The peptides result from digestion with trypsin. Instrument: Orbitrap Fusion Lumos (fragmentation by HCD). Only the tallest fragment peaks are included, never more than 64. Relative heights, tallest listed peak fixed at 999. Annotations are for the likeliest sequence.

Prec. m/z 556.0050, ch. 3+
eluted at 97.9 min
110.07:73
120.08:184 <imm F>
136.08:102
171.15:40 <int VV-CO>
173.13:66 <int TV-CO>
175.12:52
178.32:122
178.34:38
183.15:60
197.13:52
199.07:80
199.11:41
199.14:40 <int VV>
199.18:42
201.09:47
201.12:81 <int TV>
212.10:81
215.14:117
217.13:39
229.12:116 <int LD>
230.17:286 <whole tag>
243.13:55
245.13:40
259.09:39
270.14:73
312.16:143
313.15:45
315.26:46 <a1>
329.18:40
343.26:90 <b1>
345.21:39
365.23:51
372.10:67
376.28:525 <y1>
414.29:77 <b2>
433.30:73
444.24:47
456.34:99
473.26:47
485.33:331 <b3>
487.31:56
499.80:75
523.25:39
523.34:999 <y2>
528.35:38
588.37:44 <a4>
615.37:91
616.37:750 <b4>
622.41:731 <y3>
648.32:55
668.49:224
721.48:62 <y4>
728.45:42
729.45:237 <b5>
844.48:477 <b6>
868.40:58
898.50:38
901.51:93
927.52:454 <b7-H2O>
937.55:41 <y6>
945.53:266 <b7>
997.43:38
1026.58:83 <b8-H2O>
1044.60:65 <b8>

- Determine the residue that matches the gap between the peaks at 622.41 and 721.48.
  Measured gap 99.07 versus residue mass 99.07: a match to valine (V).

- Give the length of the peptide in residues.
  Residues: 11.

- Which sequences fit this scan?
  {"(tmt)-LAAMLDTVVFK(tmt)": "near certain, 99%"}

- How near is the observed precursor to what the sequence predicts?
  Theoretical m/z 556.0053; mass error -0.6 ppm.

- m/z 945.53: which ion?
  m/z 945.53 is assigned as b7, that is, the first 7 residues (LAAMLDT), charge 1+.